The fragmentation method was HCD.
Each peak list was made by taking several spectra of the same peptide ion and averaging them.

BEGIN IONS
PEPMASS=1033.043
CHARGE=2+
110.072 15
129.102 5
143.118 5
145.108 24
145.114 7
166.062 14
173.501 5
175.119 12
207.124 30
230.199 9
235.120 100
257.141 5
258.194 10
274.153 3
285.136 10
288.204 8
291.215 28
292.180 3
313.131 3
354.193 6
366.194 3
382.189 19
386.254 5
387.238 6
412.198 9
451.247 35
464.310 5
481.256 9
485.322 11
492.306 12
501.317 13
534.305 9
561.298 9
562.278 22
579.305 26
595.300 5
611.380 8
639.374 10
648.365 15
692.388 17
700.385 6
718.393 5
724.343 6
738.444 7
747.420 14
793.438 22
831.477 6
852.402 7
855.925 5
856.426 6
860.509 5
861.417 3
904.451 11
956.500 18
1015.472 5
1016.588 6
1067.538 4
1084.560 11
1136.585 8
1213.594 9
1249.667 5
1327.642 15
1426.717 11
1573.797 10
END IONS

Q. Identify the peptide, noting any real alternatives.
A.
1) (itraq4)-IPHFVNEQYTIQC(cam)K(itraq4) | 99%

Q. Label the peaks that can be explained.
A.
ion	m/z
y1+	291.215
y2+	451.247
y3+	579.305
y4+	692.388
y5+	793.438
y6+	956.500
y7+	1084.560
y8+	1213.594
y9+	1327.642
y10+	1426.717
y12++	855.925
y13++	904.451
b1+	258.194
b3+	492.306
b4+	639.374
b5+	738.444
y3-H2O+	561.298
y3-NH3+	562.278
y7-NH3+	1067.538
a1+	230.199
a3+	464.310
a4+	611.380
int(PH-CO)	207.124
int(PH)	235.120
int(HF-CO)	257.141
int(HF)	285.136
int(PHF)	382.189
int(PHFV)	481.256
int(PHFVN)	595.300
int(PHFVNE)	724.343
imm. H	110.072
cleaved tag	145.108
y12++ iso1	856.426

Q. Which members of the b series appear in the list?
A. b1, b3, b4 and b5.

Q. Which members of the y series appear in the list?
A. y1, y2, y3, y4, y5, y6, y7, y8, y9, y10, y12 and y13.

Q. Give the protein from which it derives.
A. Merozoite surface protein P41 (PF41, Q8I1Y0), residues 334 to 347.

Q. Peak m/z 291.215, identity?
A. m/z 291.215 = y1+; the last residue (K), charge 1+.